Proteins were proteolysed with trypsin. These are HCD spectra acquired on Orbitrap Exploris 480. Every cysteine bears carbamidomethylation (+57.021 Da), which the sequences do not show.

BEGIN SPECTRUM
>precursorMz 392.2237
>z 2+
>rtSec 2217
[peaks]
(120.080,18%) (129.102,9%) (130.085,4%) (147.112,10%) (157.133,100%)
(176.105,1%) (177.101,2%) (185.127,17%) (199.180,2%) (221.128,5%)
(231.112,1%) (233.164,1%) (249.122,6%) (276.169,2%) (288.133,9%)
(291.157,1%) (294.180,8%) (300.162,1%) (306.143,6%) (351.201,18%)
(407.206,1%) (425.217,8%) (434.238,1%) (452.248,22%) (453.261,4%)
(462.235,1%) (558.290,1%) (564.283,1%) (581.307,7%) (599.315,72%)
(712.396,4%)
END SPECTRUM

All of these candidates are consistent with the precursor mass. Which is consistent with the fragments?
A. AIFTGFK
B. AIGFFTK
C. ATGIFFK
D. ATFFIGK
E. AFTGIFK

Answer: A

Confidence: 99%
Peak assignments:
157.13,a2
599.32,y5
452.25,y4
351.20,y3
120.08,imm(F)
185.13,b2
147.11,y1
288.13,FTG-H2O internal
129.10,y1-H2O
294.18,y2
581.31,y5-H2O
249.12,FT internal
306.14,FTG internal
221.13,FT-CO internal
712.40,y6
130.09,y1-NH3
276.17,y2-H2O
300.16,y5²⁺
231.11,FT-H2O internal
434.24,y4-H2O
291.16,y5-H2O²⁺